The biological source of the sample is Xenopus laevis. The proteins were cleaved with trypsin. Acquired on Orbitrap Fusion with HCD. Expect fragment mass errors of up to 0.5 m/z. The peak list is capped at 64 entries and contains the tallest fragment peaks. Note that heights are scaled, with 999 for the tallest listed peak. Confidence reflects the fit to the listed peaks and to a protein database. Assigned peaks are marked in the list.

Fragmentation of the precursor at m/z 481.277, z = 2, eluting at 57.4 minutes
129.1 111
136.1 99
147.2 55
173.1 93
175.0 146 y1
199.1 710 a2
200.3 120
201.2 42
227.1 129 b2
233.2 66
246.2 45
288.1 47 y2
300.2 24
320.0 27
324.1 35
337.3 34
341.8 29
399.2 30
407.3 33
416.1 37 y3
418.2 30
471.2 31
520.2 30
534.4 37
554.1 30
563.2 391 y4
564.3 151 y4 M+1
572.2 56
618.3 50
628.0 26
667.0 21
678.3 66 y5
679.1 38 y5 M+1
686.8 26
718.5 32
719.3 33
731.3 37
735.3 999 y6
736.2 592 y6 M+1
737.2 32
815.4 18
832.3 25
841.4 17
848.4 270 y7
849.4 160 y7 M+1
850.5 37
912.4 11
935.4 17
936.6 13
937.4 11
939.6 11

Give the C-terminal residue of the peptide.
The residue is arginine (R).

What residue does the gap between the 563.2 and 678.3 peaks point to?
The spacing of 115.1 matches aspartate (D), whose residue mass is 115.0.

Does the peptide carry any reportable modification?
Negative.

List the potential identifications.
- LLGDFQLR - near certain, 99%

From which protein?
ATP-binding cassette sub-family E member 1 (abce1.S, Q7ZWZ3), residues 356 to 363.

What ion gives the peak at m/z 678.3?
That's y5 at m/z 678.3, in other words the last 5 residues (DFQLR), charge 1+.

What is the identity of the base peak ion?
Peak m/z 735.3 -> y6: the last 6 residues (GDFQLR), charge 1+.

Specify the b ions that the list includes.
b2.